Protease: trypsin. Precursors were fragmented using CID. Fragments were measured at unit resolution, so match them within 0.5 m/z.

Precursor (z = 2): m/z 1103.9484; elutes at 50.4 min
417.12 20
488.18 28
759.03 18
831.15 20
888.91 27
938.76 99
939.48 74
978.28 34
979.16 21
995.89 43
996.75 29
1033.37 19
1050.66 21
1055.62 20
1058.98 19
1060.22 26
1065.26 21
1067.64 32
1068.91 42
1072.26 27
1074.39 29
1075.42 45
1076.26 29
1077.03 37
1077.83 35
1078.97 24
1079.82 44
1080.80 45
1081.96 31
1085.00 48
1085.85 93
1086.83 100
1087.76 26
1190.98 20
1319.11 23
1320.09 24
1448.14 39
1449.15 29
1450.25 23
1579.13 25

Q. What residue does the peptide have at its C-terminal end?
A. Arginine (R).

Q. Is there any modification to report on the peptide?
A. No modification to report.

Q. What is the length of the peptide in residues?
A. Residues: 19.

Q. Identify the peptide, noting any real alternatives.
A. SENPEAMEEDDEDEVAEIR
Chance of being right: 99%

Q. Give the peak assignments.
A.
417.12 y3
488.18 y4
759.03 b7
831.15 y7
938.76 y16^2
995.89 y17^2
1060.22 y18^2
1075.42 y9
1076.26 y9 13C

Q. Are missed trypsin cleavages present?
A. None present.

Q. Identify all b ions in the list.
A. b7.

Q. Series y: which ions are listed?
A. y3, y4, y7, y9, y16, y17 and y18.

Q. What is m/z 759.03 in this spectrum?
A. m/z 759.03 is due to b7, that is, the first 7 residues (SENPEAM), charge 1+.